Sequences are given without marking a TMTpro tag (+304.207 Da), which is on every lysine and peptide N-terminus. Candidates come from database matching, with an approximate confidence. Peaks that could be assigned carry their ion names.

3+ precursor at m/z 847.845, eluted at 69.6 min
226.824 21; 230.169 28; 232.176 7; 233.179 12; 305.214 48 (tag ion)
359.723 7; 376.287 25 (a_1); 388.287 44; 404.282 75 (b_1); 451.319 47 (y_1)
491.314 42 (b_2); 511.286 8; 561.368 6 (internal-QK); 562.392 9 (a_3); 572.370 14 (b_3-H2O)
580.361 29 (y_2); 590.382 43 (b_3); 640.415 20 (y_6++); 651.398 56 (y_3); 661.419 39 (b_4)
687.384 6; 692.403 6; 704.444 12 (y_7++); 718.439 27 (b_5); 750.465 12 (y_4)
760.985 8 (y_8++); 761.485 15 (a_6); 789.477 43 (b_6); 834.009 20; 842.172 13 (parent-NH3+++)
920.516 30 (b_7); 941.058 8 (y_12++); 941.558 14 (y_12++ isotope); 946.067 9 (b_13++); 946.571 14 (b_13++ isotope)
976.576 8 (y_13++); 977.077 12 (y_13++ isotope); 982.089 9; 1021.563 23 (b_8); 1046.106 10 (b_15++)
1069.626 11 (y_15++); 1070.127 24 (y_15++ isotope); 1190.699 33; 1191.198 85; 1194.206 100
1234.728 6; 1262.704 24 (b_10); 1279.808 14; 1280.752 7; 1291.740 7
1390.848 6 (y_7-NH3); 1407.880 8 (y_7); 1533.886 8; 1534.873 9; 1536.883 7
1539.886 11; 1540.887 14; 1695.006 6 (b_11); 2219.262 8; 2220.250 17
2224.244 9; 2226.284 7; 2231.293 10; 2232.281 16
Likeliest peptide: VSVAGAMTLQKPVAEK
Confidence: 99%
PTMs: only the fixed ones
Elemental formula: C95[13C]21H200N22[15N]6O31S
Theoretical neutral mass: 2540.5182 Da
Intensity explained: 60%
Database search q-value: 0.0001
Protein match: Long-chain-fatty-acid--CoA ligase (fadD, Q6MM42)
Protein positions: 329-344
Organism: Bdellovibrio bacteriovorus
Order not fixed by the main ion series: none

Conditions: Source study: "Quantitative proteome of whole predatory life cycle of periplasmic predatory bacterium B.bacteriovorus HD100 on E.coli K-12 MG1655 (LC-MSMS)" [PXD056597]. Organism: Bdellovibrio bacteriovorus HD100. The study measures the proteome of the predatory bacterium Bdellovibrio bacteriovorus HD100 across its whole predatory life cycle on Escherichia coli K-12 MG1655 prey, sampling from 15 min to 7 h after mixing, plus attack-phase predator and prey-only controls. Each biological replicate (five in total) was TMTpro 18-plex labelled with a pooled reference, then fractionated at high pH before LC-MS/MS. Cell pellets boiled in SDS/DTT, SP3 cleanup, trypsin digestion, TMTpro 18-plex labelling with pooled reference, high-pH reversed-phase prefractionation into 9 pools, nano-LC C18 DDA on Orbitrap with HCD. The sample: strain: HD100 and K-12 MG1655; material: cell pellet; genotype: wild type; medium: Ca/HEPES buffer. Enzyme used for proteolysis: trypsin. Spectra from Orbitrap Fusion Lumos.